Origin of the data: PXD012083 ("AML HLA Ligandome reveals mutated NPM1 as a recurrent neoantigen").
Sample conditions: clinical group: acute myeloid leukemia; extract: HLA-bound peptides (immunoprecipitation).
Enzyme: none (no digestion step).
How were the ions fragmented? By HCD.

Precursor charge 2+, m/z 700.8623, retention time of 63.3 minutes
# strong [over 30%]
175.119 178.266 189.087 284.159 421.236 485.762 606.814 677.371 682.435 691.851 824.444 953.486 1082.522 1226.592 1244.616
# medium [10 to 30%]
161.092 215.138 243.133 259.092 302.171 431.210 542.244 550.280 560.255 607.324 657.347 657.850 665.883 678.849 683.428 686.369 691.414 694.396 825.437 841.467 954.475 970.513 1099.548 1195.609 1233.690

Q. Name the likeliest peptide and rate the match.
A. {"STIEEFSYIRR": "almost certain, 99%"}

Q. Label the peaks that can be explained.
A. {"175.119": "y1 +R", "694.396": "y5", "841.467": "y6 +F", "421.236": "y6++", "970.513": "y7 +E", "485.762": "y7++", "1099.548": "y8 +E", "550.280": "y8++", "606.814": "y9++ +I", "657.347": "y10++ +T", "189.087": "b2 +ST", "302.171": "b3 +I", "431.210": "b4 +E", "560.255": "b5 +E", "1226.592": "b10", "677.371": "y5-NH3", "824.444": "y6-NH3", "953.486": "y7-NH3", "1082.522": "y8-NH3", "1195.609": "y9-NH3", "284.159": "b3-H2O", "542.244": "b5-H2O", "161.092": "a2", "691.851": "precursor-H2O++", "215.138": "internal TI", "243.133": "internal IE", "259.092": "internal EE", "657.850": "y10++ iso1"}

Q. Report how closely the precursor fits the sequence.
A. Since the calculated m/z is 700.8621, the error works out to +0.3 ppm.

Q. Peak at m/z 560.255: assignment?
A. The peak at m/z 560.255 comes from b5, that is, the first 5 residues (STIEE), charge 1+.

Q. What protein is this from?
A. INO80 complex subunit C (INO80C, Q6PI98), residues 162 to 172.